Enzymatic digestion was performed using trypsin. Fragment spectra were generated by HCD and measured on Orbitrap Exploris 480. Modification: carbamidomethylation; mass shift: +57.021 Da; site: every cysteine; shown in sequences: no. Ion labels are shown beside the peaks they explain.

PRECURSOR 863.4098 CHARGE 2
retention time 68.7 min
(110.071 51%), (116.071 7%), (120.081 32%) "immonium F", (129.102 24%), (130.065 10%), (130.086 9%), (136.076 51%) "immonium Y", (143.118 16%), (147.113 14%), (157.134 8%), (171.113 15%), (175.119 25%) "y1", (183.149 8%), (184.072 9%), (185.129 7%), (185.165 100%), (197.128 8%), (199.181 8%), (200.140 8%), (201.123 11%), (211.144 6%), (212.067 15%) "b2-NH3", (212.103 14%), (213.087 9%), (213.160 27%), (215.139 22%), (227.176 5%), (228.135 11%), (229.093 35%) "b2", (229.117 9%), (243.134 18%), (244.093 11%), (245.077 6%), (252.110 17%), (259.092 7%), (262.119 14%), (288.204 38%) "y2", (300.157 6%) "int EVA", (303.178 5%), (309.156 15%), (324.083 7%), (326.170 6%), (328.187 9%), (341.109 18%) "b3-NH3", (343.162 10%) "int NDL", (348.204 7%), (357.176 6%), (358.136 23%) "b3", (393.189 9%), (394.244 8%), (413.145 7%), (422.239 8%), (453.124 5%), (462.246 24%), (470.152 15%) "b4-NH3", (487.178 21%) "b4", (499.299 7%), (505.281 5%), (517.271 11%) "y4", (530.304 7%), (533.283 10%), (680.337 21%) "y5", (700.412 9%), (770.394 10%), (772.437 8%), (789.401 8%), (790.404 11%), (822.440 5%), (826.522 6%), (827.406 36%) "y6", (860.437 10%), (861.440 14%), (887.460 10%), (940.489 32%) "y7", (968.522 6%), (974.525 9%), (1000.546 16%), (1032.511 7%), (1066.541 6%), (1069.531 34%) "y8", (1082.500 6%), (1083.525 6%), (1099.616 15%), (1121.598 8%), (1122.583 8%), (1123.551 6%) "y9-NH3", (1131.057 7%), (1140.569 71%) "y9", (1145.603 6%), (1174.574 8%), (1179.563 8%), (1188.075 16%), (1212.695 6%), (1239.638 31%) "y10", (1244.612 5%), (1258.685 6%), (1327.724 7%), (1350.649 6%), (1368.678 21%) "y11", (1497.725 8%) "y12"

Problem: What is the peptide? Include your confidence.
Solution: {"NNEEVAELFYNDLR": 0.99}